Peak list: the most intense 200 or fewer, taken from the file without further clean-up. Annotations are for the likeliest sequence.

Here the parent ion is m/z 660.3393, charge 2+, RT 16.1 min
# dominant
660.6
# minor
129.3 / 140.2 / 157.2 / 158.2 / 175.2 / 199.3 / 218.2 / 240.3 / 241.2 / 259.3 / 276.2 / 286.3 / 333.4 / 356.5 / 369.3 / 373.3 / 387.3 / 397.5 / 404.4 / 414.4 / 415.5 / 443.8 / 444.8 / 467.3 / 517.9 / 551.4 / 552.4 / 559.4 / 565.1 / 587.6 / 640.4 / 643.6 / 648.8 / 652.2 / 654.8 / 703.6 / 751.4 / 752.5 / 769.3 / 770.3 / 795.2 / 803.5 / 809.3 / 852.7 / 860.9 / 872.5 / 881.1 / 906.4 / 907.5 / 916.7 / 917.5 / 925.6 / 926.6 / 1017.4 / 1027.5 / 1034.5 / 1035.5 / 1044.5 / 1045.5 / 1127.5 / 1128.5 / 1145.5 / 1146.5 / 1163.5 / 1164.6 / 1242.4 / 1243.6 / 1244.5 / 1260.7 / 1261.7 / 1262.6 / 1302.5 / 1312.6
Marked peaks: y1 (175.2) | y4 (551.4) | y7 (906.4) | y8 (1034.5) | y8++ (517.9) | y9 (1163.5) | b2 (286.3) | b3 (414.4) | b5 (640.4) | b6 (769.3) | b7 (916.7) | y1-H2O (157.2) | a1 (129.3) | prec-NH3++ (652.2) | b3 M+1 (415.5) | y4 M+1 (552.4) | b6 M+1 (770.3) | y7 M+1 (907.5) | y8 M+1 (1035.5) | y9 M+1 (1164.6)
Call: REKPEEFQTR
Estimated probability: 99%
Could also be: none
PTMs: none
Elemental formula: C56H90N18O19
Precursor error: +0.8 ppm
Intensity explained: 8%
Bond coverage: 7 of 9
Species: Mus musculus
Measured neutral mass: 1318.664 Da

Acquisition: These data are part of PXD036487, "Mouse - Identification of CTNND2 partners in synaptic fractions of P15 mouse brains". This one is from Mus musculus. Brain subcellular fractionation gave CHAPS-solubilised synaptic membranes; co-IP used anti-CTNND2 or IgG cross-linked to protein G magnetic beads; on-bead trypsin/LysC digestion; C18 StageTip desalting; LC-MS/MS on an Orbitrap Fusion. Conditions of this sample: strain: Swiss; material: brain synaptic membrane fraction; time: postnatal day 15. Enzyme used for proteolysis: trypsin. Acquisition: HCD on Orbitrap Fusion. Expect fragment mass errors of up to 0.5 m/z.